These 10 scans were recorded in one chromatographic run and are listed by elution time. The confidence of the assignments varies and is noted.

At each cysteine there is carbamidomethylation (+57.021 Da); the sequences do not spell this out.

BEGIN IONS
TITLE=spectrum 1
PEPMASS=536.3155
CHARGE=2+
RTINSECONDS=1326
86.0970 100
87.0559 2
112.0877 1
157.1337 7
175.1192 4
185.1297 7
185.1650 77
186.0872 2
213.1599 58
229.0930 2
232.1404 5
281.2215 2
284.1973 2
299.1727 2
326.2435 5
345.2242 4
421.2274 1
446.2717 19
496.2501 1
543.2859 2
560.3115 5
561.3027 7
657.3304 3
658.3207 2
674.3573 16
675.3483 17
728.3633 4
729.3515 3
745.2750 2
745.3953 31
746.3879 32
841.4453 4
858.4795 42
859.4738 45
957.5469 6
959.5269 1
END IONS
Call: IVIANNTIGR at M+1 [toss-up] or IVIANN[+0.9840]TIGR [long shot] or IVIAN[+0.9840]NTIGR [long shot]
Protein: Acyl-CoA dehydrogenase, C-terminal domain protein (ANACAC_01346, B0MCQ4)
Neutral mass: 1070.616 Da (M+1 peak)
Assignments for the leading candidate: 86.10 = Imm-L/I, 87.06 = Imm-N, 112.09 = Imm-R-NH3, 157.13 = internal-IA-CO, 175.12 = y1, 185.13 = internal-IA, 185.17 = a2, 186.09 = internal-AN, 213.16 = b2, 229.09 = internal-NN, 232.14 = y2, 284.20 = internal-VIA, 299.17 = internal-IAN, 326.24 = b3, 345.22 = y3, 421.23 = y8-NH3++, 446.27 = y4, 543.29 = y5-NH3, 560.31 = y5, 657.33 = y6-NH3, 674.36 = y6, 728.36 = y7-NH3, 745.40 = y7, 841.45 = y8-NH3, 858.48 = y8, 957.55 = y9

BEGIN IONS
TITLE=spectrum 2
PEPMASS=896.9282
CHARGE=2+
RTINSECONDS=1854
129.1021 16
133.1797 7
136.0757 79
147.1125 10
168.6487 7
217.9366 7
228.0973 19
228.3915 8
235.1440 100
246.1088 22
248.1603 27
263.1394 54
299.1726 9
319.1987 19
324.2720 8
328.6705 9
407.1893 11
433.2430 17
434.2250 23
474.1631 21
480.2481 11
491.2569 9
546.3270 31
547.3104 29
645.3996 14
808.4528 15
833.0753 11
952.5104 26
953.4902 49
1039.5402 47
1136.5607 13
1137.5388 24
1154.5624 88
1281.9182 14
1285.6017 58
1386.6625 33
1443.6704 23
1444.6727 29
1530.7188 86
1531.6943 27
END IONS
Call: VYSGTMN[+0.9840]SGSYVLNATK [near certain]
Error: +3.9 ppm
Bonds covered: 14 of 16
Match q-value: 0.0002
Protein: Elongation factor G (fusA, B0MHE9)
Neutral mass: 1791.842 Da
Assignments: 129.10 = y1-H2O, 136.08 = Imm-Y, 147.11 = y1, 228.10 = internal-SGT-H2O, 235.14 = a2, 246.11 = internal-SGT, 248.16 = y2, 263.14 = b2, 299.17 = internal-LNA, 319.20 = y3, 407.19 = b4, 433.24 = y4, 546.33 = y5, 645.40 = y6, 808.45 = y7, 952.51 = y9, 1039.54 = y10, 1136.56 = y11-H2O, 1137.54 = y11-NH3, 1154.56 = y11, 1285.60 = y12, 1386.66 = y13, 1443.67 = y14, 1444.67 = y14 iso1, 1530.72 = y15

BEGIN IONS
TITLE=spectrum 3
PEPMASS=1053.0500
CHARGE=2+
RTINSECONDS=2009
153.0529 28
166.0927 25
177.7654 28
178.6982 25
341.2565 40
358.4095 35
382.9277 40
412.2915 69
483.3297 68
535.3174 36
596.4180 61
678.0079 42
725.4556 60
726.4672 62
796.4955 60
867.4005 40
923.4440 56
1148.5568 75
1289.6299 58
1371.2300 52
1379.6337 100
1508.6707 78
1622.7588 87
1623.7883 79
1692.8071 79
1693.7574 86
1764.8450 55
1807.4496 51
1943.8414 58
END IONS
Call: KLVAALEACGCDEGKEILK at M+1 [very likely]
Bonds covered: 7 of 18
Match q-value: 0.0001
Protein: Pyruvate:ferredoxin oxidoreductase (nifJ, B0MBA7)
Neutral mass: 2104.085 Da (M+1 peak)
Assignments: 341.26 = b3, 412.29 = b4, 483.33 = b5, 596.42 = b6, 725.46 = b7, 796.50 = b8, 923.44 = y17-NH3++, 1148.56 = y10, 1379.63 = y12, 1508.67 = y13, 1692.81 = y15

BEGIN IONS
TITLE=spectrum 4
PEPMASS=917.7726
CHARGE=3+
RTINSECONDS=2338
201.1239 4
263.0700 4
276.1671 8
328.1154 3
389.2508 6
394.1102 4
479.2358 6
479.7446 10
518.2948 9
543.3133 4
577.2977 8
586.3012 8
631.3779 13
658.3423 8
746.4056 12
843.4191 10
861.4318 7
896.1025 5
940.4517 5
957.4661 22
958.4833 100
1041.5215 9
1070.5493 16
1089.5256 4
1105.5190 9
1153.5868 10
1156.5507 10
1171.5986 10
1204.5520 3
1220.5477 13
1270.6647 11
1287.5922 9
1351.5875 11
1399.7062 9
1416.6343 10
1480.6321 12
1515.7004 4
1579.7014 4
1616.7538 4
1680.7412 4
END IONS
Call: KITEADGQNITVEMDM[+15.9949]PDDIEITR at M+1 [likely] or KITEADGQNITVEM[+15.9949]DMPDDIEITR at M+1 [long shot]
Protein: Electron transfer flavoprotein small subunit (ANACAC_01351, B0MCQ9)
Neutral mass: 2750.296 Da (M+1 peak)
Assignments for the leading candidate: 201.12 = internal-TV, 263.07 = internal-DM[+15.9949], 276.17 = y2, 328.12 = internal-PDD, 389.25 = y3, 394.11 = internal-MDM[+15.9949], 479.24 = b9++, 479.74 = y8++, 518.29 = y4, 543.31 = b5, 577.30 = b11-H2O++, 586.30 = b11++, 631.38 = y5, 658.34 = b6, 746.41 = y6, 843.42 = b8, 861.43 = y7, 896.10 = precursor-CH4SO+++, 957.47 = b9, 958.48 = y8, 1041.52 = y9-CH4SO, 1070.55 = b10, 1105.52 = y9, 1153.59 = b11-H2O, 1156.55 = y10-CH4SO, 1171.60 = b11, 1220.55 = y10, 1270.66 = b12, 1287.59 = y11-CH4SO, 1351.59 = y11, 1399.71 = b13, 1416.63 = y12-CH4SO, 1480.63 = y12, 1515.70 = y13-CH4SO, 1579.70 = y13, 1616.75 = y14-CH4SO, 1680.74 = y14

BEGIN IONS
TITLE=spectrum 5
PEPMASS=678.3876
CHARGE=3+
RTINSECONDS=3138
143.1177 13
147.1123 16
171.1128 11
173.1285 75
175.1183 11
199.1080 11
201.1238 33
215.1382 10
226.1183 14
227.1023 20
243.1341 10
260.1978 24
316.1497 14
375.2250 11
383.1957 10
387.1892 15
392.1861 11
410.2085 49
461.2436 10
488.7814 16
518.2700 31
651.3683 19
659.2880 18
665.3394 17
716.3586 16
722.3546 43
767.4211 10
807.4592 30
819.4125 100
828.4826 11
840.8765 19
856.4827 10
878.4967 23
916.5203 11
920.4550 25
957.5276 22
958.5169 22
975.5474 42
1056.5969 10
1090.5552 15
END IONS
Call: TVDALSKLEVPAGVYIDIK at M+2 [near certain]
Bonds covered: 12 of 18
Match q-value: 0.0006
Protein: Small ribosomal subunit protein uS10 (rpsJ, B0MGT6)
Neutral mass: 2032.141 Da (M+2 peak)
Assignments: 147.11 = y1, 173.13 = a2, 201.12 = b2, 215.14 = internal-LE-CO, 226.12 = internal-PAG, 243.13 = internal-LE, 260.20 = y2, 316.15 = b3, 375.23 = y3, 387.19 = b4, 651.37 = y5, 807.46 = y7, 828.48 = b8, 878.50 = y8, 957.53 = b9, 958.52 = y9-NH3, 975.55 = y9, 1056.60 = b10

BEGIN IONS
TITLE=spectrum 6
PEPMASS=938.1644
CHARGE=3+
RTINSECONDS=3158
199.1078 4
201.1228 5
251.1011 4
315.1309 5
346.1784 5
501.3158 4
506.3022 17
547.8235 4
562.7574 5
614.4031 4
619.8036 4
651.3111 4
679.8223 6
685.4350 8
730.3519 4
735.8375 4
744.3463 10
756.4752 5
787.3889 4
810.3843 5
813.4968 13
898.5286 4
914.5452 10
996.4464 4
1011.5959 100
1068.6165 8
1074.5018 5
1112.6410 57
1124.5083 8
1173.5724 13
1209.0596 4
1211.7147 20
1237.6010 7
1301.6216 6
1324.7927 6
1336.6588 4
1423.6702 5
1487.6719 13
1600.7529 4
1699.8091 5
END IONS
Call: YSIPLHM[+15.9949]TDVQGELVTPTGAAIAAAIR at M+1 [very likely] or YSIPLH[+15.9949]MTDVQGELVTPTGAAIAAAIR at M+1 [long shot] or YSIP[+15.9949]LHMTDVQGELVTPTGAAIAAAIR at M+1 [long shot]
Bonds covered: 15 of 26
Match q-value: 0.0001
Protein: Pyridinium-3,5-bisthiocarboxylic acid mononucleotide nickel insertion protein (larC, B0MEE6)
Neutral mass: 2811.471 Da (M+1 peak)
Assignments for the leading candidate: 199.11 = internal-TP, 201.12 = internal-SI, 251.10 = b2, 315.13 = internal-QGE, 346.18 = b3-H2O, 501.32 = y5, 506.30 = y11++, 547.82 = y12-H2O++, 614.40 = y6, 651.31 = b11++, 679.82 = b12++, 685.44 = y7, 735.84 = b13-NH3++, 744.35 = b13++, 756.48 = y8, 813.50 = y9, 914.55 = y10, 1011.60 = y11, 1074.50 = b9, 1112.64 = y12, 1173.57 = b10, 1211.71 = y13, 1301.62 = b11, 1324.79 = y14, 1487.67 = b13, 1600.75 = b14

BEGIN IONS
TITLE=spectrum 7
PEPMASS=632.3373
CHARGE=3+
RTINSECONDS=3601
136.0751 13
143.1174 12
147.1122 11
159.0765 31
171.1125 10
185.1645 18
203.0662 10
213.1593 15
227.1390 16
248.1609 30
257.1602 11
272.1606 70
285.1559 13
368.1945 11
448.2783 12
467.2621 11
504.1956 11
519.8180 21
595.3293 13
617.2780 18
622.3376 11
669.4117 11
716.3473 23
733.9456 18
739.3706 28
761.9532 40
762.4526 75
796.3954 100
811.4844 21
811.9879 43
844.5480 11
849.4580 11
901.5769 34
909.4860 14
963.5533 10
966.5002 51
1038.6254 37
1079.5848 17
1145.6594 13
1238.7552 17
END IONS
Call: SDSDVLVVIGIGGSYLGSR at M+1 [near certain]
Bonds covered: 9 of 18
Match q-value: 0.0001
Protein: Glucose-6-phosphate isomerase (pgi, B0MH85)
Neutral mass: 1893.990 Da (M+1 peak)
Assignments: 136.08 = Imm-Y, 203.07 = b2, 285.16 = internal-GIGG, 504.20 = b5, 617.28 = b6, 716.35 = b7, 739.37 = y7, 796.40 = y8, 909.49 = y9, 966.50 = y10, 1079.58 = y11

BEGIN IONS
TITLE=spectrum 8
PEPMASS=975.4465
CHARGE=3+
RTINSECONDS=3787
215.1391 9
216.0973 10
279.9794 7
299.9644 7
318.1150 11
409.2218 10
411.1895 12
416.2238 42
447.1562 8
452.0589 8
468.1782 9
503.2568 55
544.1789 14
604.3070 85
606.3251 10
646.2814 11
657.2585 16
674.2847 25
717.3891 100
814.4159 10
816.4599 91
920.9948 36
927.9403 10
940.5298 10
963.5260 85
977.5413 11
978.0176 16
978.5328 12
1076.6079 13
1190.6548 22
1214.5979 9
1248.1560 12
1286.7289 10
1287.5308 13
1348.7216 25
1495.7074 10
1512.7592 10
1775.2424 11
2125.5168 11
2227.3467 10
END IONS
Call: GEMENLCTYAENYGTNLFVLTSPSGR at M+1 [likely] or GEMENLCTYAEN[+0.9840]YGTNLFVLTSPSGR [long shot]
Protein: Glycerol dehydrogenase (ANACAC_02454, B0MFB9)
Neutral mass: 2923.318 Da (M+1 peak)
Assignments for the leading candidate: 215.14 = internal-LT, 216.10 = internal-TN, 318.12 = b3, 416.22 = y4, 447.16 = b4, 503.26 = y5, 544.18 = b5-NH3, 604.31 = y6, 657.26 = b6-NH3, 674.28 = b6, 717.39 = y7, 816.46 = y8, 963.53 = y9, 1076.61 = y10, 1190.65 = y11, 1348.72 = y13

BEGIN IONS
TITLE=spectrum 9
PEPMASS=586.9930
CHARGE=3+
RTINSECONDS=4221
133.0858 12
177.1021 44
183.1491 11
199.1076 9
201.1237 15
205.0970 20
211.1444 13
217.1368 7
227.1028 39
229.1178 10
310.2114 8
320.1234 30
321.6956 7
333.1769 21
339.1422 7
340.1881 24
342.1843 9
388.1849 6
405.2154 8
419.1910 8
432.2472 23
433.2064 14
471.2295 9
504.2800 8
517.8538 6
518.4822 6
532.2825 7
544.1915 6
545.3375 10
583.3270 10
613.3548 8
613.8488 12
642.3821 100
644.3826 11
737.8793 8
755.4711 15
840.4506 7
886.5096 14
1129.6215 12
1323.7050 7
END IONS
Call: GFDIVPEIMIPLVGEK at M+2 [near certain]
Bonds covered: 10 of 15
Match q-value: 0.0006
Protein: Pyruvate, phosphate dikinase (ppdK, B0MAG9)
Neutral mass: 1757.957 Da (M+2 peak)
Assignments: 177.10 = a2, 183.15 = internal-IP-CO, 199.11 = internal-PE-CO, 201.12 = internal-DI-CO, 205.10 = b2, 211.14 = internal-IP, 227.10 = internal-PE, 229.12 = internal-DI, 310.21 = internal-IVP, 320.12 = b3, 321.70 = y6++, 333.18 = y3, 340.19 = internal-PEI, 342.18 = internal-MIP, 405.22 = a4, 432.25 = y4, 433.21 = b4, 471.23 = internal-PEIM, 504.28 = a5, 532.28 = b5, 545.34 = y5, 613.35 = y11++, 642.38 = y6, 755.47 = y7, 886.51 = y8

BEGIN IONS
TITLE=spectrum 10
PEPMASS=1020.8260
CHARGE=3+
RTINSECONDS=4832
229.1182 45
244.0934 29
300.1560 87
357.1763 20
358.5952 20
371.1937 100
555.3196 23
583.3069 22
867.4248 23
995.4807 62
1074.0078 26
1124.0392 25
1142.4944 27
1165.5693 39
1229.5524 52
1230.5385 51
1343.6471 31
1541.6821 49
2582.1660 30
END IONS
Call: DLAAIAMSYGYVYVAQISM[+15.9949]GADYNQTVK at M+2 [very likely]
Bonds covered: 7 of 27
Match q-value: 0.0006
Protein: Pyruvate:ferredoxin oxidoreductase (nifJ, B0MBA7)
Neutral mass: 3059.456 Da (M+2 peak)
Assignments: 229.12 = b2, 244.09 = internal-GAD, 300.16 = b3, 371.19 = b4, 555.32 = b6, 867.42 = y7, 995.48 = y9, 1229.55 = y11

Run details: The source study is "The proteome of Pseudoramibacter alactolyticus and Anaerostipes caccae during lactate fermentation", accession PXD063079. The study's record names Anaerostipes caccae and Pseudoramibacter alactolyticus. Sample details: material: cells; time: mid-exponential phase. Enzyme used for proteolysis: trypsin. These are HCD spectra acquired on Q Exactive.